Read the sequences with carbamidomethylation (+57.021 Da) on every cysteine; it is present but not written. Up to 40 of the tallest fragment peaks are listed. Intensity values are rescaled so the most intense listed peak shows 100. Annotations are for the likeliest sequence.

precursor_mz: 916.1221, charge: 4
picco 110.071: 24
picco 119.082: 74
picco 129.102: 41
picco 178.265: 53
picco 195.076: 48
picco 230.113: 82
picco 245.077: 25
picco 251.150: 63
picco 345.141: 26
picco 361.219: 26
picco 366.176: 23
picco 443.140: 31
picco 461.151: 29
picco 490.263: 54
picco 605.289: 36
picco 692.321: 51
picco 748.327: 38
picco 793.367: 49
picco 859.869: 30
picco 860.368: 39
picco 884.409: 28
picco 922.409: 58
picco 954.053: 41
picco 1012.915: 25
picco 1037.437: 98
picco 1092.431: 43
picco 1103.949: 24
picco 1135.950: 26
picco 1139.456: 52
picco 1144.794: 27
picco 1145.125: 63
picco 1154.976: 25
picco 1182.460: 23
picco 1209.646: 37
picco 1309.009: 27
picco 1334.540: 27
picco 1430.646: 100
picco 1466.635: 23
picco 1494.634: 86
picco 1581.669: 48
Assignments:
  361.22 y3
  490.26 y4
  605.29 y5
  692.32 y6
  793.37 y7
  922.41 y8
  1037.44 y9
  1494.63 y13
  1092.43 y18(2+)
  1135.95 y19(2+)
  1144.79 y29(3+)
  230.11 b2
  345.14 b3
  1430.65 y13-64
  1103.95 y19-64(2+)
  461.15 internal DESE
  110.07 imm H
  1145.13 y29(3+) M+1
Call: TQDESEIKDDETSCDNYHPM[+15.9949]NVDETSDEVSR, probability 0.90
Chemical formula: C144H221N41O67S2; Monoisotopic mass: 3660.4588 Da; Mass error: +0.1 ppm; Explained intensity: 52%; Bond coverage: 12 of 30; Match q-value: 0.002; From protein: Structural maintenance of chromosomes protein (SMC4, A7A0Z0); Protein positions: 1156-1186; Species: Saccharomyces cerevisiae; Neutral mass: 3660.459 Da; Residues the ladder does not order: T1-Q2, E4-T12, C14-H18, P19-V22, V29-R31

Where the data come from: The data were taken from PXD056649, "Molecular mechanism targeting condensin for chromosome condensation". The sample comes from Saccharomyces cerevisiae. Crosslinking mass spectrometry of recombinant budding yeast proteins to map how the shugoshin Sgo1 binds the condensin subunit Ycg1. Full-length Sgo1 with the condensin holo-complex, and an Sgo1 fragment (350-590) with a Ycg1-Brn1 subcomplex, were crosslinked with BS3 or EDC and the crosslinked bands were digested and analysed. Experimental condition: material: recombinant full-length Sgo1 with condensin holo-complex; treatment: BS3 crosslinking; extract: gel band, GluC then trypsin digest. enzyme=trypsin. The experiment used Orbitrap Fusion Lumos as its mass spectrometer.